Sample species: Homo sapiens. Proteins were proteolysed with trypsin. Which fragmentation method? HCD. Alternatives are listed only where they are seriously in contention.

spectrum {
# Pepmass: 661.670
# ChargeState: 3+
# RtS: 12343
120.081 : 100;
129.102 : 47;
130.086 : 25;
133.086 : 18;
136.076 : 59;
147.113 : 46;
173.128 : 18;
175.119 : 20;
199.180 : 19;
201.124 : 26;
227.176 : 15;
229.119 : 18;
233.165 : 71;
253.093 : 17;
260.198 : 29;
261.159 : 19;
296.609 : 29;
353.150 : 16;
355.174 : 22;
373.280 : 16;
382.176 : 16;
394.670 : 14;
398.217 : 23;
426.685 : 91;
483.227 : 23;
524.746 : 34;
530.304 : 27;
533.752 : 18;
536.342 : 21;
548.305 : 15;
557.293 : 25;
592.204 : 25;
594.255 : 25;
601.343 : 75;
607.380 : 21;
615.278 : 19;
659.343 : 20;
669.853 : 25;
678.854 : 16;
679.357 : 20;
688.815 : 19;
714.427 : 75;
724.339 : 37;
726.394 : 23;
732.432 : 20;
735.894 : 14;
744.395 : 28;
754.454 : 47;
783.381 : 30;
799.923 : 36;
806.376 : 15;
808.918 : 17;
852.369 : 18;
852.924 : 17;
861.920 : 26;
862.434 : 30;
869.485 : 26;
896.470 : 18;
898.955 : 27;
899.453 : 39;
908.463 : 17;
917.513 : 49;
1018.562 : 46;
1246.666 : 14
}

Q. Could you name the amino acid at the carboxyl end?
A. The residue is lysine (K).

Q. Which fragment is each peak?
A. 147.113 y1, 260.198 y2, 373.280 y3, 536.342 y4, 607.380 y5, 754.454 y6, 917.513 y7, 1018.562 y8, 1246.666 y10, 735.894 y12 2+, 861.920 y14 2+, 261.159 b2, 398.217 b3, 852.369 b7, 426.685 b7 2+, 483.227 b8 2+, 533.752 b9 2+, 615.278 b10 2+, 688.815 b11 2+, 724.339 b12 2+, 129.102 y1-H2O, 130.086 y1-NH3, 852.924 y14-H2O 2+, 524.746 b9-H2O 2+, 233.165 a2, 199.180 internal-LI-CO, 201.124 internal-DL-CO, 227.176 internal-LI, 229.119 internal-DL, 253.093 internal-HN[Deamidated], 382.176 internal-YFA, 120.081 Imm-F, 136.076 Imm-Y

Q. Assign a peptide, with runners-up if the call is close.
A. FIHN[Deamidated]SHDLTYFAYLIK - 0.99

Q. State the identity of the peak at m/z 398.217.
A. That peak, m/z 398.217, is b3: the first 3 residues (FIH), charge 1+.